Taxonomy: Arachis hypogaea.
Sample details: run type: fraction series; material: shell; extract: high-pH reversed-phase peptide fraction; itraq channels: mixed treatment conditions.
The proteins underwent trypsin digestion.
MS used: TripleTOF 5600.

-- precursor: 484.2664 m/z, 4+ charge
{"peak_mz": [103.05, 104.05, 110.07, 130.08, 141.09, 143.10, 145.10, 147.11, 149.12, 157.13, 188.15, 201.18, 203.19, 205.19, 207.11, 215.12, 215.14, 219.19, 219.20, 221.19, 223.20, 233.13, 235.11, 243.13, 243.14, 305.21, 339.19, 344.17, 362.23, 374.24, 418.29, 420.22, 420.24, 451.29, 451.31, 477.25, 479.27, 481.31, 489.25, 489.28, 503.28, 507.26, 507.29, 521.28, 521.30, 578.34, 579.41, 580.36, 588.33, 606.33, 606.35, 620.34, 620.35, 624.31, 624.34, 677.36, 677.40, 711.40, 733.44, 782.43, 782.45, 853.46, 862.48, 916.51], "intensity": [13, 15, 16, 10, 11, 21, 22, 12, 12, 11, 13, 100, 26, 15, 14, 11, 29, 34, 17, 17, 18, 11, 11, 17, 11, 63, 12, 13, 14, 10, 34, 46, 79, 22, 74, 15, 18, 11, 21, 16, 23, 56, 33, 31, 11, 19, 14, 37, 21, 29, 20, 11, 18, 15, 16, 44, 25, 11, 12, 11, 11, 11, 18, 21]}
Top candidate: [iTRAQ8plex]-DSVAIGSFAAMEK[iTRAQ8plex]
ID confidence: 0.99
Lower-ranked matches: n/a
Modifications: an iTRAQ 8-plex tag on the N-terminus and an iTRAQ 8-plex tag on K13
Formula: C71[13C]14H140N20[15N]2O26S
Theoretical neutral mass: 1933.0440 Da
Bonds covered: 9 of 12
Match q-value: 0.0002
Neutral mass: 1933.036 Da
Order taken from the database: I5-F8
Fragment matches: y1 = 451.31, y2 = 580.36, y3 = 711.40, y4 = 782.43, y5 = 853.46, b1 = 420.24, b2 = 507.26, b3 = 606.33, b4 = 677.36, y9-H2O++ = 620.34, b3-H2O = 588.33, b7-H2O = 916.51, a2 = 479.27, a3 = 578.34, immonium M = 104.05, cleaved tag = 305.21